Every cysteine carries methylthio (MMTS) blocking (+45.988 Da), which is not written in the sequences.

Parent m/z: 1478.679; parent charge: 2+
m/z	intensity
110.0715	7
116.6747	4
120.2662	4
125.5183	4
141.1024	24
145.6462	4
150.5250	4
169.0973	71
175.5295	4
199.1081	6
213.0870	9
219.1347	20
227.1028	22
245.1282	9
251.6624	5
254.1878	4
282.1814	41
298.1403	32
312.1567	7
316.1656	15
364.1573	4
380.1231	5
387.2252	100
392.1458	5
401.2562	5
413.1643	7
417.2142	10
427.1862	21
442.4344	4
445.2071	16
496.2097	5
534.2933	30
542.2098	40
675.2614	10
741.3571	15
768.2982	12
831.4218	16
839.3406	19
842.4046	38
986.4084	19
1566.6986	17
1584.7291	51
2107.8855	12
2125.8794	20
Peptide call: EFDVIHTPNQSSASAPDVDDPEAFPALS
ID confidence: 90%
Elemental formula: C129H190N32O48; Theoretical neutral mass: 2955.3410 Da; Explained intensity: 78%; Measured neutral mass: 2955.343 Da
Annotated peaks: imm. H at 110.0715 | int. AP-CO at 141.1024 | int. AP at 169.0973 | int. TP at 199.1081 | int. PD at 213.0870 | y2 at 219.1347 | int. PE at 227.1028 | int. FP at 245.1282 | int. PAL at 282.1814 | int. PEA at 298.1403 | int. PDV at 312.1567 | int. AFP at 316.1656 | y4 at 387.2252 | b3 at 392.1458 | int. DPEA at 413.1643 | int. PDVD at 427.1862 | int. PEAF at 445.2071 | y5 at 534.2933 | int. PDVDD at 542.2098 | b6 at 741.3571 | y8 at 831.4218 | b7 at 842.4046 | b15 at 1584.7291

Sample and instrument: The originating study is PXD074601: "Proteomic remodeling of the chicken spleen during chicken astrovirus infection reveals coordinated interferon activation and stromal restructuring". Material from Gallus gallus was analysed. Sample details: strain: specific-pathogen-free White Leghorn; material: spleen; time: 4 days post-infection. Enzymatic digestion was performed using trypsin. Acquired on Q Exactive.